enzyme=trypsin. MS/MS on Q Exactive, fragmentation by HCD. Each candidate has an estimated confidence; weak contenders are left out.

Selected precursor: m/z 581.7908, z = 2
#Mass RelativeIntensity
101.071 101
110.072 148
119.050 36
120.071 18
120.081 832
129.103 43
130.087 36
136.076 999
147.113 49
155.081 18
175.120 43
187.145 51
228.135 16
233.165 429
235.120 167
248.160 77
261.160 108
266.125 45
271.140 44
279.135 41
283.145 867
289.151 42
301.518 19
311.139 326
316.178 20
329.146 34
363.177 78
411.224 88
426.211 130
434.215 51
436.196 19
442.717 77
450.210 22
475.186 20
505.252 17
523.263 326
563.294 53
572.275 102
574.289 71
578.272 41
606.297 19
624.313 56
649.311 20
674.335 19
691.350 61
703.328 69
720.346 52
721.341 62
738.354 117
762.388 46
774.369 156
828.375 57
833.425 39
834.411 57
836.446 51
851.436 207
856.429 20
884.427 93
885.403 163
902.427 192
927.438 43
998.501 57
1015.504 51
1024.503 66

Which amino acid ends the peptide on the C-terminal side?
K = lysine.

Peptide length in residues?
Residues: 9.

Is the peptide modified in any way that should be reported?
Negative.

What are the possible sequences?
FLQAEYYTK
Confidence: secure

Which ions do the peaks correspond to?
| m/z | ion |
|---|---|
| 101.071 | imm(Q) |
| 120.081 | imm(F) |
| 129.103 | y1-H2O |
| 130.087 | y1-NH3 |
| 136.076 | imm(Y) |
| 147.113 | y1 |
| 233.165 | a2 |
| 248.160 | y2 |
| 261.160 | b2 |
| 279.135 | y4-NH3^2+ |
| 329.146 | internal QAE |
| 411.224 | y3 |
| 442.717 | y7-H2O^2+ |
| 572.275 | b5-NH3 |
| 574.289 | y4 |
| 703.328 | y5 |
| 774.369 | y6 |
| 884.427 | y7-H2O |
| 885.403 | y7-NH3 |
| 902.427 | y7 |
| 1015.504 | y8 |

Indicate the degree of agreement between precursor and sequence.
From the calculated m/z, 581.7926, an error of -3.1 ppm follows.

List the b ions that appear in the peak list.
b2.